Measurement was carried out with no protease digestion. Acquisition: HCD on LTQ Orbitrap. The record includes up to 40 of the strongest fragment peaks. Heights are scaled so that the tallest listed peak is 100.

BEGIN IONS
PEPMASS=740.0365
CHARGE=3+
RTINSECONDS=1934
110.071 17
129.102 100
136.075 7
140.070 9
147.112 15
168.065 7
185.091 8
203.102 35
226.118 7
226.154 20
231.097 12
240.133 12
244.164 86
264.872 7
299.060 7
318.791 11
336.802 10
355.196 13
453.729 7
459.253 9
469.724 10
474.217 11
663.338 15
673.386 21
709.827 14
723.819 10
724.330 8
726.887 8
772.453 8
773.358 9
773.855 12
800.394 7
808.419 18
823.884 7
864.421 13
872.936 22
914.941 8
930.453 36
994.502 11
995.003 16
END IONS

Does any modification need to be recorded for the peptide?
None to report.

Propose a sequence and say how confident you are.
  TEKDEYACRVNHVTLSQPK 99%

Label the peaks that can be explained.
{"imm. H": 110.071, "y1-H2O": 129.102, "imm. Y": 136.075, "y1": 147.112, "a2": 203.102, "internal QP": 226.118, "y2-H2O": 226.154, "b2": 231.097, "y2": 244.164, "y3-NH3": 355.196, "y4": 459.253, "b4": 474.217, "y17^3+": 663.338, "y6": 673.386, "b12^2+": 723.819, "y13^2+": 726.887, "y7": 772.453, "b13^2+": 773.358, "b13^2+ isotope": 773.855, "y14^2+": 808.419, "b14^2+": 823.884, "y15-NH3^2+": 864.421, "y15^2+": 872.936, "b16-H2O^2+": 914.941, "y16^2+": 930.453, "y17^2+": 994.502, "y17^2+ isotope": 995.003}